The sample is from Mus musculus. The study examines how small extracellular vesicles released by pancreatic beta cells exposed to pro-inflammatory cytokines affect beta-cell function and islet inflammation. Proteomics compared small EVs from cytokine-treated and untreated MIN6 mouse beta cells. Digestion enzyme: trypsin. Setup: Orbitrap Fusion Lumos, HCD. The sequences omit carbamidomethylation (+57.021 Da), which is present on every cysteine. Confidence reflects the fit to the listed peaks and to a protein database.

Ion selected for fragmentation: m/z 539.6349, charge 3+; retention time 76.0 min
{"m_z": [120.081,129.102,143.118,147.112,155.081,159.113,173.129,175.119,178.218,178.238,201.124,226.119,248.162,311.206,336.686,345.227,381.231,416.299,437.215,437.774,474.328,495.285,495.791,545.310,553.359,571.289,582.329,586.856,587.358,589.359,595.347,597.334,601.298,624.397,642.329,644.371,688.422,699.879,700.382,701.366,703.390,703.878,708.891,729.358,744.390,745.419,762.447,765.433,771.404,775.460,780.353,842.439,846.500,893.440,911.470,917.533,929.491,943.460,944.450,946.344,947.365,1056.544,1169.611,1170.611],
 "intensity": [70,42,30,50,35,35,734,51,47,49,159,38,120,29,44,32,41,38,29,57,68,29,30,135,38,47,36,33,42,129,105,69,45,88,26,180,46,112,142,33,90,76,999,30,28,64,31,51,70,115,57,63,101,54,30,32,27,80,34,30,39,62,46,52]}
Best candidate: SLEDRVAASVDLITK - high
Precursor error: +2.9 ppm | Intensity explained: 62% | Cleavages seen: 13 of 14 | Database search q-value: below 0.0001 | Protein: Fatty acid synthase (Fasn, P19096) | Residues: 2385-2399 | Taxon: Mus musculus | Precursor neutral mass: 1615.883 Da | Order taken from the database: none
Assignments: {"129.102": "y1-H2O", "147.112": "y1", "173.129": "a2", "201.124": "b2", "248.162": "y2", "474.328": "y4", "586.856": "y11^2", "587.358": "y11^2+i", "589.359": "y5", "601.298": "b5", "644.371": "y12^2", "688.422": "y6", "699.879": "y13-H2O^2", "700.382": "y13-NH3^2", "708.891": "y13^2", "765.433": "y14^2", "771.404": "b7", "775.460": "y7", "842.439": "b8", "846.500": "y8", "911.470": "b9-H2O", "917.533": "y9"}